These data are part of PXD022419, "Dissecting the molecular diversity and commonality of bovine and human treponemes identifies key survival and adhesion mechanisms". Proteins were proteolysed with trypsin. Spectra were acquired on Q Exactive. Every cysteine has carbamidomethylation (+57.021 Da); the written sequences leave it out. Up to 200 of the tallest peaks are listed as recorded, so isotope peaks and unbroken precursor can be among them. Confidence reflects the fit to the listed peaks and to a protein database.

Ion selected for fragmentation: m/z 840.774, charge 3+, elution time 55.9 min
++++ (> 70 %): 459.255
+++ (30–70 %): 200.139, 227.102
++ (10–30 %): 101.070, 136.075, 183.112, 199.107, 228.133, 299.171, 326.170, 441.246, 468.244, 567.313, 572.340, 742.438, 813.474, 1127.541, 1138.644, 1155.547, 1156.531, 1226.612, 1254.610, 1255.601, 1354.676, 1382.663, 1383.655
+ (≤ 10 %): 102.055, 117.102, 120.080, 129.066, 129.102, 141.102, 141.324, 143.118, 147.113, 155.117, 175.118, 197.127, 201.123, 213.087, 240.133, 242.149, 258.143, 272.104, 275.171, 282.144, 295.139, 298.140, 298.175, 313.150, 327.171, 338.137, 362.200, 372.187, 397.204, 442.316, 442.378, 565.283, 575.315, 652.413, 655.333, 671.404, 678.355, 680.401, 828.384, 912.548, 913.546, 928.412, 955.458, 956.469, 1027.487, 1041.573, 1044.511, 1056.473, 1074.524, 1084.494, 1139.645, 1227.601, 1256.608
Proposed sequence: NLAEEDRPMVVQPEVAAVIPSQK
Probability correct: 99%
Close rivals: -
Modifications: none
Theoretical neutral mass: 2519.3054 Da
Backbone bonds with an ion: 16 of 22
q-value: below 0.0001
Source protein: LysM domain-containing protein (HMPREF9195_00644, A0AA87TFU2)
Order not shown by the fragments: N1-L2, E4-R7, P8-M9, P13-E14
Fragment ions: imm(Q) at 101.070, imm(E) at 102.055, y1-H2O at 129.102, y1 at 147.113, int PE-CO at 199.107, a2 at 200.139, int PE at 227.102, b2 at 228.133, int VAA at 242.149, y2-NH3 at 258.143, y2 at 275.171, b3-NH3 at 282.144, int PSQ-H2O at 295.139, int IPS at 298.175, b3 at 299.171, int PSQ at 313.150, int PEV at 326.170, int PEV isotope at 327.171, y3 at 362.200, int PEVA at 397.204, y4-H2O at 441.246, y4 at 459.255, int PEVAA at 468.244, int PEVAAV at 567.313, y5 at 572.340, y6 at 671.404, y7 at 742.438, y8 at 813.474, b7 at 828.384, y9 at 912.548, y9 isotope at 913.546, b9 at 1056.473, a10 at 1127.541, y11 at 1138.644, y11 isotope at 1139.645, b10 at 1155.547, a11 at 1226.612, b11 at 1254.610, a12 at 1354.676, b12 at 1382.663, b12 isotope at 1383.655